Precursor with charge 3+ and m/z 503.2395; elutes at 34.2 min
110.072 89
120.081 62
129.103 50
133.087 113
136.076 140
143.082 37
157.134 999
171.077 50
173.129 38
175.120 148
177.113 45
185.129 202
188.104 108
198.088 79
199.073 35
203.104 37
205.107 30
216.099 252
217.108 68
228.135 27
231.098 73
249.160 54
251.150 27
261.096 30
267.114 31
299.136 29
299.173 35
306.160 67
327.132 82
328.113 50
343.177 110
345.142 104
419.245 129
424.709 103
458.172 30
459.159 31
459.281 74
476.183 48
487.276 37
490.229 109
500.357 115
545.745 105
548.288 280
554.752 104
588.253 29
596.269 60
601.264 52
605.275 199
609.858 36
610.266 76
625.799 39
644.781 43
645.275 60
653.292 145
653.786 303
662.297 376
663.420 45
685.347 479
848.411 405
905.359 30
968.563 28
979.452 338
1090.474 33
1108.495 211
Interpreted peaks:
ion	m/z
y1	175.12
y2	306.16
y3	419.25
y4	548.29
y5	685.35
y5(2+)	343.18
y6	848.41
y6(2+)	424.71
y7	979.45
y7(2+)	490.23
y8	1108.50
y8(2+)	554.75
y9(2+)	605.28
y10(2+)	662.30
b2	185.13
b3	299.17
y8-H2O(2+)	545.75
y9-H2O(2+)	596.27
y10-H2O(2+)	653.29
y10-NH3(2+)	653.79
a2	157.13
NT-CO internal	188.10
NT-H2O internal	198.09
TE-CO internal	203.10
NT internal	216.10
IN internal	228.14
TE internal	231.10
NTE-H2O internal	327.13
NTE internal	345.14
NTEM internal	476.18
H immonium	110.07
Y immonium	136.08
Hits:
1. AINTEMYHEIMR 99%
Mods: none | Elemental formula: C64H102N18O20S2 | Calculated mass: 1506.6959 Da | Intensity explained: 80% | Backbone bonds with an ion: 10 of 11 | From protein: Enoyl-CoA delta isomerase 2 (ECI2, O75521) | Observed mass: 1506.697 Da

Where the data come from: Source organism: Homo sapiens. The method of fragmentation was HCD.